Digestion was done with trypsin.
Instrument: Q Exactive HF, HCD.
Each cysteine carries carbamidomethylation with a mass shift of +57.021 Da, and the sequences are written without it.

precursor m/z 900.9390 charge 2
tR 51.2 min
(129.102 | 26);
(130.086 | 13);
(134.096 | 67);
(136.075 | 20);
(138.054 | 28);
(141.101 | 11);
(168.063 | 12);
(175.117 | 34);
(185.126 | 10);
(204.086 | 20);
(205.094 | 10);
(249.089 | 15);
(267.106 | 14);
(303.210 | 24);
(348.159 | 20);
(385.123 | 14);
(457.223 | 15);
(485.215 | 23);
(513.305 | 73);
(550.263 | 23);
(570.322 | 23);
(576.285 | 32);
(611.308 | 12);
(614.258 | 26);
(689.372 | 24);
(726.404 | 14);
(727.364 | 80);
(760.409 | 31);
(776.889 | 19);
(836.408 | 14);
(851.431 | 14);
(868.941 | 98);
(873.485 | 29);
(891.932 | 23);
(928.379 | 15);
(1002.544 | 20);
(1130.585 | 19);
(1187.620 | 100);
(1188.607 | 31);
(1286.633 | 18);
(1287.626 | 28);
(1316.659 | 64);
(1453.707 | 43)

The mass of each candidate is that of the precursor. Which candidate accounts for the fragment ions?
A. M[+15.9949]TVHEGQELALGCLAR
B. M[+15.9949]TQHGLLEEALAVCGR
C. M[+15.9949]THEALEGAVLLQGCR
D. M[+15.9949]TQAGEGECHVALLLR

Answer: A, M[+15.9949]TVHEGQELALGCLAR.

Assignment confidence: 0.99
Identified fragments: 175.117 y1 | 576.285 y5 | 689.372 y6 | 760.409 y7 | 873.485 y8 | 1002.544 y9 | 1130.585 y10 | 1187.620 y11 | 1316.659 y12 | 1453.707 y13 | 727.364 y13++ | 776.889 y14++ | 249.089 b2 | 348.159 b3 | 485.215 b4 | 614.258 b5 | 928.379 b8 | 550.263 b5-CH4SO | 457.223 a4 | 868.941 p-CH4SO++ | 891.932 p-H2O++ | 185.126 internal LA | 267.106 internal HE